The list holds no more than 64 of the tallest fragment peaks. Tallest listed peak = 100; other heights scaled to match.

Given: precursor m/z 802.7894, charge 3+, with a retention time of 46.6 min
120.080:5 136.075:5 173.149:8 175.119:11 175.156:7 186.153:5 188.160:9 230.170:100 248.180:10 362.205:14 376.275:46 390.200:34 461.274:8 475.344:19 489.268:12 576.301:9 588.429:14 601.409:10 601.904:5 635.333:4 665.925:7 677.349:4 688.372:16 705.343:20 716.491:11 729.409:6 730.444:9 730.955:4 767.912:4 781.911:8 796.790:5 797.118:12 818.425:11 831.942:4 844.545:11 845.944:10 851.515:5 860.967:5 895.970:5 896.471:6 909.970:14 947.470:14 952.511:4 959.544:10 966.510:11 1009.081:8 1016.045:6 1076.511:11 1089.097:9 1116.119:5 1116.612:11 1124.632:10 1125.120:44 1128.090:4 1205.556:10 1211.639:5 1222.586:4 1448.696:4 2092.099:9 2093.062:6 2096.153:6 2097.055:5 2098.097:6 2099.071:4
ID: [+229.1629]-C[+57.0215]VSELEEEK[+229.1629]QQLVK[+229.1629]
Match confidence: confident
Modifications: a TMT 6/10/11-plex tag on the N-terminus, carbamidomethylation on C1, a TMT 6/10/11-plex tag on K9 and a TMT 6/10/11-plex tag on K14
Chemical formula: C96[13C]12H183N22[15N]3O33S
Calculated monoisotopic mass: 2405.3444 Da
Explained intensity: 65%
Bonds covered: 13 of 13
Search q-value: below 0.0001
From protein: Golgin subfamily B member 1 (GOLGB1, Q14789)
Species: Homo sapiens
Peak assignments: cleaved tag 230.170, a1 362.205, y1 376.275, b1 390.200, a2 461.274, y2 475.344, b2 489.268, b3 576.301, y3 588.429, y6^2 601.409, y7^2 665.925, a4 677.349, b4 705.343, y4 716.491, y8^2 730.444, b9^2 781.911, prec-H2O^3 796.790, prec-NH3^3 797.118, b5 818.425, y5 844.545, b10^2 845.944, y10^2 851.515, b11^2 909.970, b6 947.470, y12^2 959.544, b12^2 966.510, y13^2 1009.081, b13^2 1016.045, b7 1076.511, b8 1205.556

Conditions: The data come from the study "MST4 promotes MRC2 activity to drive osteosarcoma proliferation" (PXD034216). Sample: Homo sapiens. The sample: strain: SaOS-2; material: osteosarcoma cells; tmt mix: MST4 overexpression and empty vector control, three replicates each. The digesting enzyme was trypsin. Instrument and fragmentation method: Orbitrap Fusion, HCD.